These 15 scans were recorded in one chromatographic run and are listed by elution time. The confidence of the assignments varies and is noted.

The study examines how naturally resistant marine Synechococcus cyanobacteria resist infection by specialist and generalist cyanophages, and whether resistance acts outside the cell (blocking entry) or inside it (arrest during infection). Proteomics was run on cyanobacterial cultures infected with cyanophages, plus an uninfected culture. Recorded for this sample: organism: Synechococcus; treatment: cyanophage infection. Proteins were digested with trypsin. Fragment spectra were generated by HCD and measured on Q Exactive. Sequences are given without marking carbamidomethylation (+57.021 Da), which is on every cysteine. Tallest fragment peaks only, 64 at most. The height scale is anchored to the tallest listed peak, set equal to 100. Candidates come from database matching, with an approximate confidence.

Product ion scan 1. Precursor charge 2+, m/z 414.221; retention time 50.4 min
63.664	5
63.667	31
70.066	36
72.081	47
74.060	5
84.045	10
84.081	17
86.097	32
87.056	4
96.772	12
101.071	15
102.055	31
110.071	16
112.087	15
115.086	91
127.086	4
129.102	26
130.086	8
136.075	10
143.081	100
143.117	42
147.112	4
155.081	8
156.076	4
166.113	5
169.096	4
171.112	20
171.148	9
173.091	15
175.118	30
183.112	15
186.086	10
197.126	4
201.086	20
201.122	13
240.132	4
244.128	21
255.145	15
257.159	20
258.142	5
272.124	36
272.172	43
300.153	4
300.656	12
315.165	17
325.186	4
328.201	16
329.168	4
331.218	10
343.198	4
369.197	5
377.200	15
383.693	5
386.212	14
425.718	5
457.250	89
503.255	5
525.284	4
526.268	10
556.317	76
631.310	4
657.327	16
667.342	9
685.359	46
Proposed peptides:
1) AAEVANPR | 0.99
Modified residues: none
Calculated monoisotopic mass: 826.4297 Da
Matched intensity: 67%
Neutral mass: 826.427 Da
Specificity: one end was not made by the enzyme
Fragment assignments: y1 at 175.118, y2 at 272.172, y3 at 386.212, y4 at 457.250, y5 at 556.317, y6 at 685.359, b2 at 143.081, b3 at 272.124, y2-NH3 at 255.145, y6-H2O at 667.342, a2 at 115.086, a3 at 244.128, int(VA-CO) at 143.117, int(VA) at 171.112, int(AE-CO) at 173.091, int(AN) at 186.086, int(AE) at 201.086, int(AEV) at 300.153, immonium P at 70.066, immonium V at 72.081, immonium E-H2O at 84.045, immonium N at 87.056, immonium E at 102.055, immonium R-NH3 at 112.087

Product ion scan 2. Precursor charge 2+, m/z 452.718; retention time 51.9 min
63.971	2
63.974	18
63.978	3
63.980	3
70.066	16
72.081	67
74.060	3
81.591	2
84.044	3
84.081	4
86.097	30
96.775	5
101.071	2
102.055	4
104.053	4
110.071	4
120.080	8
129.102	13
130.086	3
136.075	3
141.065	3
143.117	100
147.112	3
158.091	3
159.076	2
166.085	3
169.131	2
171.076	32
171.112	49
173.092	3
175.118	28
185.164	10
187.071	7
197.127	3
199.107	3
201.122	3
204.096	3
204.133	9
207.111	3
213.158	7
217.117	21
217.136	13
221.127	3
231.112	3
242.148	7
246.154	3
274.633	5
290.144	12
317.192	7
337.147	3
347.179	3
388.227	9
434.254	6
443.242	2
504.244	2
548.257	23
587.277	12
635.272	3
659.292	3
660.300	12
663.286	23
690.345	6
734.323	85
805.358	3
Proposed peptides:
1) AVADCAAAR | 0.99
Modified residues: only the fixed ones
Calculated monoisotopic mass: 903.4233 Da
Matched intensity: 56%
Neutral mass: 903.421 Da
Specificity: one end was not made by the enzyme
Fragment assignments: y1 at 175.118, y2 at 246.154, y3 at 317.192, y4 at 388.227, y5 at 548.257, y5 2+ at 274.633, y6 at 663.286, y7 at 734.323, b2 at 171.112, b3 at 242.148, y1-NH3 at 158.091, a2 at 143.117, int(AD-CO) at 159.076, int(AD) at 187.071, immonium V at 72.081

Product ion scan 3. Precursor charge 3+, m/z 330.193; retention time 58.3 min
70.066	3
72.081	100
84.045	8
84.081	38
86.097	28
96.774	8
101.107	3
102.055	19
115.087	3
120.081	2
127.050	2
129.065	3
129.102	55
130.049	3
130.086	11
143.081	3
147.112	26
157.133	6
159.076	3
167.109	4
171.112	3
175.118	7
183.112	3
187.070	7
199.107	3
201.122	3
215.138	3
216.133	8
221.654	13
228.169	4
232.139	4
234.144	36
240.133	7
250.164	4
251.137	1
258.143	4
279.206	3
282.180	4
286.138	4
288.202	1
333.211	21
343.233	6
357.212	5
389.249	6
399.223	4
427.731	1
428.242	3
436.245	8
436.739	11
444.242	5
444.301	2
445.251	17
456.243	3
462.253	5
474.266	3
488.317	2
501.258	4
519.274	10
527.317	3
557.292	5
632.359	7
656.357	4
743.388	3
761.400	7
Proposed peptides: none found
Neutral mass: 987.557 Da

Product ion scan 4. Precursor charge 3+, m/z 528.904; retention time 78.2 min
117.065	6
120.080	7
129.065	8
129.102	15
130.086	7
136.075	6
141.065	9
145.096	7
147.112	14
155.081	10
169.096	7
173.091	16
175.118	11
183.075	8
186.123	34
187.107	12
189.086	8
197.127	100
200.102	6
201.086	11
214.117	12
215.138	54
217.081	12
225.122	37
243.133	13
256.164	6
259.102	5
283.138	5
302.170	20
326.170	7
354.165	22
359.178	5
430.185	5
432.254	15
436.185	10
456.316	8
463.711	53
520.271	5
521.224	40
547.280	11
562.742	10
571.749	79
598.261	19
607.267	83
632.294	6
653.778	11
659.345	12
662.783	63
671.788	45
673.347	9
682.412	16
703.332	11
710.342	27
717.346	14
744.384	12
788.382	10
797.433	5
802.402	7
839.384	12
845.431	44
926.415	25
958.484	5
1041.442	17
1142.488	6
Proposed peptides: no reliable match
Neutral mass: 1583.690 Da

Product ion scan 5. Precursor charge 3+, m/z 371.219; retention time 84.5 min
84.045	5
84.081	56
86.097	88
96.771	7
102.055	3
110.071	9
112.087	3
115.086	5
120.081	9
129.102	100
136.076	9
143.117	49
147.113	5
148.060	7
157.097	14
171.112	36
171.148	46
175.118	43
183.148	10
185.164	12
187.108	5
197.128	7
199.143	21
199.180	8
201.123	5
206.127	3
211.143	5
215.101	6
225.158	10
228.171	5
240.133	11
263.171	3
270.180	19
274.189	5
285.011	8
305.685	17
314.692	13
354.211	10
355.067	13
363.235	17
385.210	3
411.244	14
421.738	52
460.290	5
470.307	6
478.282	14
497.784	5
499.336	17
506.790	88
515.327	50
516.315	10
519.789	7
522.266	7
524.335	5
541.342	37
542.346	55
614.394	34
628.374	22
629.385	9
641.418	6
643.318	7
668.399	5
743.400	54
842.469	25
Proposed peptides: no confident match
Neutral mass: 1110.635 Da

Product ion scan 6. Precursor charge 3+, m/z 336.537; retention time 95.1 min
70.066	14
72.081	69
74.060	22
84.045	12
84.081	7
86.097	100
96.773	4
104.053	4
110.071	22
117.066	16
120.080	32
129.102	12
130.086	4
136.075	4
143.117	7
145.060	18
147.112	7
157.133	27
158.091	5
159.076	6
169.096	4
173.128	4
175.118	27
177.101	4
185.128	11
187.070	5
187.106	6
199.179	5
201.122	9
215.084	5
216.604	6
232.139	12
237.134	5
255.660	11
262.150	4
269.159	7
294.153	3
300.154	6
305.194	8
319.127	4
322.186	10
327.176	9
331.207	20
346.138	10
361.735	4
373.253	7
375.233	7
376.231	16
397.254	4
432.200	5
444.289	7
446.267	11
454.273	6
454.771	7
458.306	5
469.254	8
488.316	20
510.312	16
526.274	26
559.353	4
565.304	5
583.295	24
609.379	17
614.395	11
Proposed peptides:
1) VDAIVHVVR | 0.99
Modified residues: none
Calculated monoisotopic mass: 1006.5924 Da
Matched intensity: 39%
Neutral mass: 1006.589 Da
Specificity: one end was not made by the enzyme
Fragment assignments: y1 at 175.118, y3 at 373.253, y4 at 510.312, y4 2+ at 255.660, y5 at 609.379, y5 2+ at 305.194, y6 2+ at 361.735, y7 2+ at 397.254, y8 2+ at 454.771, y1-NH3 at 158.091, a2 at 187.106, int(DAI) at 300.154, immonium V at 72.081, immonium L/I at 86.097, immonium H at 110.071

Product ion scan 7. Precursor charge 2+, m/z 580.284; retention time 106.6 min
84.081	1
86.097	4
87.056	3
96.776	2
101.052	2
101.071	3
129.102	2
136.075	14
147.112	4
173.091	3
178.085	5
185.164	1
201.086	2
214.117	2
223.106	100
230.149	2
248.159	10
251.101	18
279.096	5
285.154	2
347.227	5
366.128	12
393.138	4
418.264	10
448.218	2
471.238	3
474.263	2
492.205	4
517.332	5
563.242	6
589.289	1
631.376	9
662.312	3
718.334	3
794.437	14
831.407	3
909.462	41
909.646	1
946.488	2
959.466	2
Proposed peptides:
1) SYDYNVAVTK | 0.99
Modified residues: none
Calculated monoisotopic mass: 1158.5557 Da
Matched intensity: 84%
Neutral mass: 1158.553 Da
Specificity: one end was not made by the enzyme
Fragment assignments: y1 at 147.112, y2 at 248.159, y3 at 347.227, y4 at 418.264, y5 at 517.332, y6 at 631.376, y7 at 794.437, y8 at 909.462, b2 at 251.101, b3 at 366.128, y1-H2O at 129.102, y2-H2O at 230.149, a2 at 223.106, int(NV) at 214.117, int(YD) at 279.096, int(NVA) at 285.154, int(DYN) at 393.138, int(YNVA) at 448.218, int(DYNV) at 492.205, immonium K-NH3 at 84.081, immonium N at 87.056, immonium Y at 136.075

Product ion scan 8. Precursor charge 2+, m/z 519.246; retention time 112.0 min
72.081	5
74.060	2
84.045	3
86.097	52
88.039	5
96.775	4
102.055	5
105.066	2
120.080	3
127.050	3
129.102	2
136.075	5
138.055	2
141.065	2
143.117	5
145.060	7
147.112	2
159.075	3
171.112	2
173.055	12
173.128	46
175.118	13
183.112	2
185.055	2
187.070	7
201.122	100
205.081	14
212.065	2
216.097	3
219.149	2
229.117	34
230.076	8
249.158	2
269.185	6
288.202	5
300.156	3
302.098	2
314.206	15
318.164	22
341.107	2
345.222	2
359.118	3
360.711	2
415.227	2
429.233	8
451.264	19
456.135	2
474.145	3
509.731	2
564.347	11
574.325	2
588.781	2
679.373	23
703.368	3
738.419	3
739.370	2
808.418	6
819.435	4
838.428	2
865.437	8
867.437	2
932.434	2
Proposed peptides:
1) DGGEDIYIR | 0.99
Modified residues: none
Calculated monoisotopic mass: 1036.4825 Da
Matched intensity: 37%
Neutral mass: 1036.477 Da
Specificity: one end was not made by the enzyme
Fragment assignments: y1 at 175.118, y2 at 288.202, y3 at 451.264, y4 at 564.347, y5 at 679.373, y6 at 808.418, y7 at 865.437, b2 at 173.055, b3 at 230.076, b4 at 359.118, b5 at 474.145, b3-H2O at 212.065, b4-H2O at 341.107, b5-H2O at 456.135, a1 at 88.039, a2 at 145.060, int(GED) at 302.098, immonium E-H2O at 84.045, immonium L/I at 86.097, immonium E at 102.055, immonium Y at 136.075

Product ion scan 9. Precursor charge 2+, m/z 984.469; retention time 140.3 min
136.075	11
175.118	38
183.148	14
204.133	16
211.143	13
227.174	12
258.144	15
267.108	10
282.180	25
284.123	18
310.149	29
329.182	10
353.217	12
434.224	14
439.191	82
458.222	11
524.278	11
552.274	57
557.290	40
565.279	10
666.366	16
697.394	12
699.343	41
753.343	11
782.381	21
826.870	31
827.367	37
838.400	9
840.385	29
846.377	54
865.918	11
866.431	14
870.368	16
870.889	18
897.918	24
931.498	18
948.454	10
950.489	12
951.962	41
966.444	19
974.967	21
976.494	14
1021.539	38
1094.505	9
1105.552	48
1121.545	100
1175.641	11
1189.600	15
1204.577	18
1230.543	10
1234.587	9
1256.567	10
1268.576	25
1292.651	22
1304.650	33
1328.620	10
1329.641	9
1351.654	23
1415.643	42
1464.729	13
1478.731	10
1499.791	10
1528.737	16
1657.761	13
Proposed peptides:
1) ATHEIFM(+15.99)PALSSTMTEGK selected as M+1 | 0.99
Modified residues: oxidation on M7
Calculated monoisotopic mass: 1965.9176 Da
Matched intensity: 54%
Neutral mass: 1966.923 Da (M+1 peak)
Fragment assignments: y2 at 204.133, y4 at 434.224, y7 at 753.343, y11 at 1121.545, y12 at 1268.576, y13 at 1415.643, y14 at 1528.737, y15 at 1657.761, y16 2+ at 897.918, y17 2+ at 948.454, b3 at 310.149, b4 at 439.191, b5 at 552.274, b6 at 699.343, b7 at 846.377, y12-CH4SO at 1204.577, y13-CH4SO at 1351.654, y14-CH4SO at 1464.729, y16-CH4SO 2+ at 865.918, b7-CH4SO at 782.381, a5 at 524.278, prec-CH4SO 2+ at 951.962, prec-H2O 2+ at 974.967, int(HE) at 267.108, int(PAL) at 282.180, int(PALSST) at 557.290

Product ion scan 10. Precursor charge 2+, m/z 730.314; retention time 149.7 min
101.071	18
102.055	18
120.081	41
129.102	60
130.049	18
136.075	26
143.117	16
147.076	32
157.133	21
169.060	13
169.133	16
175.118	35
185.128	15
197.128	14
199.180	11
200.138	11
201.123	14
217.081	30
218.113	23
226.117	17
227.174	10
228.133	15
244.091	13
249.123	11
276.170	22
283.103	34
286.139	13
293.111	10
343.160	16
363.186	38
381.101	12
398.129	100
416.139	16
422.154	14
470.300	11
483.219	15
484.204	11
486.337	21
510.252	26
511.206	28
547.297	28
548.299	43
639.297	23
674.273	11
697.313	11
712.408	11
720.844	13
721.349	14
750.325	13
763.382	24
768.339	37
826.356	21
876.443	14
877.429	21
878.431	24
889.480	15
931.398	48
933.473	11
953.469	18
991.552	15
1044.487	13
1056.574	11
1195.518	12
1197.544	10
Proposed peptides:
1) EGNDLYEEFKES | 0.99
Modified residues: none
Calculated monoisotopic mass: 1458.6151 Da
Matched intensity: 40%
Neutral mass: 1458.613 Da
Specificity: one end was not made by the enzyme
Fragment assignments: y3 at 363.186, y4 at 510.252, y5 at 639.297, y6 at 768.339, y7 at 931.398, y8 at 1044.487, b4 at 416.139, y2-H2O at 217.081, y6-H2O at 750.325, b2-H2O at 169.060, b3-H2O at 283.103, b4-H2O at 398.129, b5-H2O at 511.206, b6-H2O at 674.273, a1 at 102.055, int(NDL) at 343.160, int(YEE) at 422.154, immonium F at 120.081, immonium Y at 136.075

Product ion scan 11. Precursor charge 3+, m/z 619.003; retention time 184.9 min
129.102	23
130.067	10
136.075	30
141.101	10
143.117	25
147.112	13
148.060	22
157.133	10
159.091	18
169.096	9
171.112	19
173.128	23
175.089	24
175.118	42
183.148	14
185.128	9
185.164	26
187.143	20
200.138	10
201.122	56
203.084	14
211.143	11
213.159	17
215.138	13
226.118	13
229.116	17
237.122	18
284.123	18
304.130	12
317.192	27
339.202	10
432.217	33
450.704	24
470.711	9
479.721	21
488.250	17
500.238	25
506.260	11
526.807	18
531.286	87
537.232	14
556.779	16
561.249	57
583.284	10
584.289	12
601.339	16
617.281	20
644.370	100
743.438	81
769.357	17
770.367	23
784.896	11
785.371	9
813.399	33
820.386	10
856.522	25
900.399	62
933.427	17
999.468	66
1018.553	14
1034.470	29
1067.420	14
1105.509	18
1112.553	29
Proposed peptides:
1) SE(+14.02)GKNSPADVLVLVDAAR | 0.65
2) SEGK(+14.02)NSPADVLVLVDAAR | 0.20
3) another sequence or form | 0.15
Neutral mass: 1853.987 Da
Fragment assignments for the first candidate: y1 at 175.118, y3 at 317.192, y4 at 432.217, y5 at 531.286, y6 at 644.370, y7 at 743.438, y8 at 856.522, b6 at 617.281, b8 at 785.371, b9 at 900.399, b9 2+ at 450.704, b10 at 999.468, b10 2+ at 500.238, b11 at 1112.553, b11 2+ at 556.779, y10-H2O 2+ at 526.807, int(PA-CO) at 141.101, int(PA) at 169.096, int(VL-CO) at 185.164, int(VL) at 213.159, int(PAD) at 284.123

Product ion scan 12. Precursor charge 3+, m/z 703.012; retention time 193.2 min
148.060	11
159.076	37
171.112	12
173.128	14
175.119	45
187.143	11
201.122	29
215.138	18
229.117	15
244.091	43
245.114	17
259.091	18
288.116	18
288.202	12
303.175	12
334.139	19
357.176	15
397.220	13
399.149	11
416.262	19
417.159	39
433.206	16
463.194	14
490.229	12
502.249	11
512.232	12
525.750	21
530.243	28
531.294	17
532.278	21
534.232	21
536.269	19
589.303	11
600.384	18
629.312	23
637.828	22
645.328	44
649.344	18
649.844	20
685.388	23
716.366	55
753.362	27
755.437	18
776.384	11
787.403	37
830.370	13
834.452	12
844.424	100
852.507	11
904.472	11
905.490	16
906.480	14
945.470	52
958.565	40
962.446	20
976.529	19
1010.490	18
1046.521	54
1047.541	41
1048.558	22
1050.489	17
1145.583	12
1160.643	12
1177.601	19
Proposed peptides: unknown
Neutral mass: 2106.014 Da

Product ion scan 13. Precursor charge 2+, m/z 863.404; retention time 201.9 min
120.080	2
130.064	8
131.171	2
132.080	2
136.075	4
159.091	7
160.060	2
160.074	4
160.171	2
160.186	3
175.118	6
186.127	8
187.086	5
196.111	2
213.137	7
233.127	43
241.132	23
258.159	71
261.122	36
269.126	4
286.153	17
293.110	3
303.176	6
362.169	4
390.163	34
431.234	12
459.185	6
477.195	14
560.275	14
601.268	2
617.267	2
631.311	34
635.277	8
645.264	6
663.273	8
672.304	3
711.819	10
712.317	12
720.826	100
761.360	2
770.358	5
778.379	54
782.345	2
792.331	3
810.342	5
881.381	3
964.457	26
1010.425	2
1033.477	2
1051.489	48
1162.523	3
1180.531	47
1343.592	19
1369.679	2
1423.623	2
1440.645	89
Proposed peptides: none found
Neutral mass: 1724.793 Da

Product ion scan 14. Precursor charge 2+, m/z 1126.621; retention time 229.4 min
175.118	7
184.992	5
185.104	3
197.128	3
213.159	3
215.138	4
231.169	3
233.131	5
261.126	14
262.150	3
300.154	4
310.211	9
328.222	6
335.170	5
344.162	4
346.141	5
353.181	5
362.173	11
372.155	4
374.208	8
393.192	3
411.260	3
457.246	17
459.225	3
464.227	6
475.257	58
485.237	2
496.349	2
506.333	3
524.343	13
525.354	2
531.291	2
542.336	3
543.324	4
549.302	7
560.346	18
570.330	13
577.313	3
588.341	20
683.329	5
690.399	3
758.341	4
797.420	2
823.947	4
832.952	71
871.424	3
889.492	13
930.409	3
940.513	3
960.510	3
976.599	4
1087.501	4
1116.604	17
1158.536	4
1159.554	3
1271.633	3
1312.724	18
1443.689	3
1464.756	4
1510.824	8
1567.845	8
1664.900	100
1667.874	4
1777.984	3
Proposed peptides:
1) LTLM(+15.99)IPGPTPVPETVLQAMAR selected as M+1 | 0.65
2) another sequence or form | 0.35
Neutral mass: 2251.227 Da (M+1 peak)
Fragment assignments: y1 at 175.118, y8 at 889.492, b2 at 215.138, b3 at 328.222, b4 at 475.257, b5 at 588.341, b9 at 940.513, b2-H2O at 197.128, b3-H2O at 310.211, b4-CH4SO at 411.260, b4-H2O at 457.246, b5-CH4SO at 524.343, b5-H2O at 570.330, a5 at 560.346, int(TLM(+15.99)-H2O) at 344.162, int(PGPT) at 353.181, int(TLM(+15.99)) at 362.173, int(LM(+15.99)I) at 374.208, int(PGPTPV) at 549.302

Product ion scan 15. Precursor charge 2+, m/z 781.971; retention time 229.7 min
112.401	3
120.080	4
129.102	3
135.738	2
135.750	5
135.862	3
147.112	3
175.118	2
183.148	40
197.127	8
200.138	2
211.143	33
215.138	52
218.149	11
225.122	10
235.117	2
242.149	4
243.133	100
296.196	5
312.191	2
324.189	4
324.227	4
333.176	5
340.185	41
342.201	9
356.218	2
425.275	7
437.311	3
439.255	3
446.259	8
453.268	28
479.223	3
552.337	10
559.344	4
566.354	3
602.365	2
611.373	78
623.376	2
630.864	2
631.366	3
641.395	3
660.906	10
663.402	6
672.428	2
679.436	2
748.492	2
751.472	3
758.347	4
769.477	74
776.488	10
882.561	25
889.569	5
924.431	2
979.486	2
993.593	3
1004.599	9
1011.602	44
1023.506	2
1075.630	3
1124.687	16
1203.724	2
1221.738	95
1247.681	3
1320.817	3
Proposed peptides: no confident match
Neutral mass: 1561.927 Da